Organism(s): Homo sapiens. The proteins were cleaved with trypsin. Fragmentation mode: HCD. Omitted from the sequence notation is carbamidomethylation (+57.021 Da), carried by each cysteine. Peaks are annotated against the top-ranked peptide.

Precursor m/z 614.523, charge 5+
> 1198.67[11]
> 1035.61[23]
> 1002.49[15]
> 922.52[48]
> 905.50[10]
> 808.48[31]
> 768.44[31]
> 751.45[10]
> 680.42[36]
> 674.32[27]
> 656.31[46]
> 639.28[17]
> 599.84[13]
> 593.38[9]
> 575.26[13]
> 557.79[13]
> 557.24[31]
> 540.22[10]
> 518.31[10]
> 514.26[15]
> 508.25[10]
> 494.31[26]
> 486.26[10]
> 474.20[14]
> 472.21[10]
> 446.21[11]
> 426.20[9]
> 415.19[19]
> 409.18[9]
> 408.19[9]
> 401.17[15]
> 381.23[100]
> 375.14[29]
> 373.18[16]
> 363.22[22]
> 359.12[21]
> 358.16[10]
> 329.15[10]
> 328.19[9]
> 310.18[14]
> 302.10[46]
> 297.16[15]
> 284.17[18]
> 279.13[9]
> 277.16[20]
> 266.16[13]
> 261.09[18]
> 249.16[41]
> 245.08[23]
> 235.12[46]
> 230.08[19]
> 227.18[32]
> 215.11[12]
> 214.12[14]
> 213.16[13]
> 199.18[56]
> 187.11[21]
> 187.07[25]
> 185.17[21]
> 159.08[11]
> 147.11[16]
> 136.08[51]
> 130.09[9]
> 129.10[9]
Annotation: 147.11 -> y1 | 284.17 -> y2 | 381.23 -> y3 | 494.31 -> y4 | 593.38 -> y5 | 680.42 -> y6 | 751.45 -> y7 | 808.48 -> y8 | 922.52 -> y9 | 1035.61 -> y10 | 518.31 -> y10^2+ | 1198.67 -> y11 | 599.84 -> y11^2+ | 261.09 -> b2 | 375.14 -> b3 | 474.20 -> b4 | 575.26 -> b5 | 674.32 -> b6 | 129.10 -> y1-H2O | 130.09 -> y1-NH3 | 266.16 -> y2-H2O | 363.22 -> y3-H2O | 905.50 -> y9-NH3 | 557.24 -> b5-H2O | 656.31 -> b6-H2O | 446.21 -> a4 | 159.08 -> internal-AS | 185.17 -> internal-VL-CO | 187.07 -> internal-GE | 187.11 -> internal-SV | 213.16 -> internal-VL | 214.12 -> internal-NV | 215.11 -> internal-DV | 230.08 -> internal-ND | 235.12 -> internal-PH | 245.08 -> internal-ED | 249.16 -> internal-LY-CO | 277.16 -> internal-LY | 302.10 -> internal-GED | 329.15 -> internal-VND | 358.16 -> internal-DEL | 359.12 -> internal-NDE | 401.17 -> internal-GEDV | 415.19 -> internal-LGED | 472.21 -> internal-NDEL | 136.08 -> imm Y
Plausible peptides:
- MENVTVLGEDVIVNDELYLNGASVLPHK, 0.99
Elemental formula: C135H218N34O45S
Calculated monoisotopic mass: 3067.5536 Da
Bond coverage: 16 of 27